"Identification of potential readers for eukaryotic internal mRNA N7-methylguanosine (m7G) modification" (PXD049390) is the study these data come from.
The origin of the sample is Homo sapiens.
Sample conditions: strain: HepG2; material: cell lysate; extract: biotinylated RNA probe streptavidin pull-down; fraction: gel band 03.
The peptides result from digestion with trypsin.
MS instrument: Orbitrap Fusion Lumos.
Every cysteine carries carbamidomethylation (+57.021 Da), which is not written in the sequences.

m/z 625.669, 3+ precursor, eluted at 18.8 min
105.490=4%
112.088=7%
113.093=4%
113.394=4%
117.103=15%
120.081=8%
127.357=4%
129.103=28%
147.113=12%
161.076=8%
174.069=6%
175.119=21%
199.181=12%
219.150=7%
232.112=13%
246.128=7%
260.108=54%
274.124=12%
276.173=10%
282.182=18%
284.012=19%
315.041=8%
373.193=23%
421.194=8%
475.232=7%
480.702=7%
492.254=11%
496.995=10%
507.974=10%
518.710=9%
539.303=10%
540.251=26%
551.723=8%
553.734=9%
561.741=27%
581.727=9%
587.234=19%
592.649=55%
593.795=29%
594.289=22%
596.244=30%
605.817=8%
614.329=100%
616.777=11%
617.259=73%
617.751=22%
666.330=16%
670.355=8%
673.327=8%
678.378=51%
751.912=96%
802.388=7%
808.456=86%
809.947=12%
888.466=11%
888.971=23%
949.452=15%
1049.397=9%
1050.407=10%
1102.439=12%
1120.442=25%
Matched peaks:
- 175.119: y1 +R
- 673.327: y6
- 614.329: y11(2+)
- 678.378: y12(2+) +K
- 751.912: y13(2+) +F
- 808.456: y14(2+) +L
- 539.303: y14(3+)
- 888.466: y15(2+) +C
- 592.649: y15(3+)
- 260.108: b2 +VC
- 373.193: b3 +L
- 605.817: y11-NH3(2+)
- 232.112: a2
- 421.194: int. CLF
- 112.088: imm R-NH3
- 120.081: imm F
- 888.971: y15(2+) iso1
Best match: VCLFKPITSRPANSER
Posterior probability: 90%
Runners-up: n/a
Modified residues: only the fixed ones
Chemical formula: C81H135N25O24S
Theoretical neutral mass: 1873.9833 Da
Share of listed intensity explained: 48%
Bond coverage: 7 of 15
Organism: Homo sapiens
Measured neutral mass: 1873.985 Da